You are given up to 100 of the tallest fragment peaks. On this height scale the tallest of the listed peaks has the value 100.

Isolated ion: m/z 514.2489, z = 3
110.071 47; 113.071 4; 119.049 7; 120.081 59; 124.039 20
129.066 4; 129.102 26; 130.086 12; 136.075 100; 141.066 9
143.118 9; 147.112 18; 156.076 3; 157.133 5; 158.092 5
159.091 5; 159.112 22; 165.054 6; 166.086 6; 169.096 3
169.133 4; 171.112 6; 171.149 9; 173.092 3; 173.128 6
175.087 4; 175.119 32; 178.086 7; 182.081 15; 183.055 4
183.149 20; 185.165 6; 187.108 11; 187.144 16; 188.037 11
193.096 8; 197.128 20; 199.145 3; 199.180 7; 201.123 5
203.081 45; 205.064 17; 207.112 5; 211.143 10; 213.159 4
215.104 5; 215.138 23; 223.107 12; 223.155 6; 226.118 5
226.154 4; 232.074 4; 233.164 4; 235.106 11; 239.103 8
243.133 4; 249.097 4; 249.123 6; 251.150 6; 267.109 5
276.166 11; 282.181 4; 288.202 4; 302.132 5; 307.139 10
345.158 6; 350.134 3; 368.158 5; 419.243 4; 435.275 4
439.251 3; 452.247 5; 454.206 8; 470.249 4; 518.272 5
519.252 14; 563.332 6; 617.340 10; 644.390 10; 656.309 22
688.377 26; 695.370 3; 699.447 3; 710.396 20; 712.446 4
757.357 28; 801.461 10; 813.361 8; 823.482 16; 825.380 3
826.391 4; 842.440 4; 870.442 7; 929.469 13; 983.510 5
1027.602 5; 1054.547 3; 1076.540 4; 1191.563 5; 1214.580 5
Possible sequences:
  YSVDFSFDKFSAK (0.99)
Modifications: none; Calculated monoisotopic mass: 1539.7246 Da; Error: +0.2 ppm; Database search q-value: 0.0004; Taxon: Spodoptera frugiperda
Ion assignments: 147.112 -> y(1) +K; 452.247 -> y(4) +FSA; 695.370 -> y(6) +DK; 842.440 -> y(7) +F; 929.469 -> y(8) +S; 1076.540 -> y(9) +F; 1191.563 -> y(10) +D; 129.102 -> y(1)-H2O; 130.086 -> y(1)-NH3; 201.123 -> y(2)-NH3; 223.107 -> a(2); 302.132 -> int SVD; 350.134 -> int DFS; 120.081 -> F immonium; 136.075 -> Y immonium

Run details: The study covers Spodoptera frugiperda and Trichoplusia ni. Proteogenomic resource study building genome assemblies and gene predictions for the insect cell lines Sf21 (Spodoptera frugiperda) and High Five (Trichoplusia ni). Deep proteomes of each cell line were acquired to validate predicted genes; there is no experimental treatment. Sample conditions: strain: Sf21; material: cells; extract: tryptic peptides, high pH reversed-phase prefractionated; method: MaxQuant Andromeda peak list, HCD FTMS. Protein cleavage by trypsin. Multiply charged fragments may be listed at their singly charged m/z, since the data were charge-deconvoluted.